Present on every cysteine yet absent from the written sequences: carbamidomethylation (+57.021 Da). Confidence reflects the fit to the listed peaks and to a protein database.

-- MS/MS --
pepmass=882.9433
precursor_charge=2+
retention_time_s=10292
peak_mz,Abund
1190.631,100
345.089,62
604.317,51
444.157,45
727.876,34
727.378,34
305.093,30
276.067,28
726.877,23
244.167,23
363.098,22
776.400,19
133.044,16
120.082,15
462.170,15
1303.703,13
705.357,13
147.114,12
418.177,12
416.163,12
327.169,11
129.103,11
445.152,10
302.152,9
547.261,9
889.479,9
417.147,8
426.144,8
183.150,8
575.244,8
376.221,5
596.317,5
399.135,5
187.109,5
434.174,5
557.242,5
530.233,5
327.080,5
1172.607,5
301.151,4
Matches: {"CN[+0.9840]SVLPGFIATPMTQK": 0.99}
Modifications: deamidation on N2
Precursor error: +7.6 ppm
Bonds covered: 10 of 15
Fragment annotation: 120.082 -> F immonium, 129.103 -> y1-H2O, 133.044 -> a1, 147.114 -> y1, 187.109 -> int SV, 276.067 -> b2, 302.152 -> int PGF, 345.089 -> b3-H2O, 363.098 -> b3, 376.221 -> y3, 434.174 -> a4, 444.157 -> b4-H2O, 462.170 -> b4, 547.261 -> a5, 557.242 -> b5-H2O, 575.244 -> b5, 604.317 -> y5, 705.357 -> y6, 776.400 -> y7, 889.479 -> y8, 1172.607 -> y11-H2O, 1190.631 -> y11, 1303.703 -> y12

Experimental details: Sample source (organism): Homo sapiens. Enzymatic digestion was performed using trypsin. Fragmentation = HCD.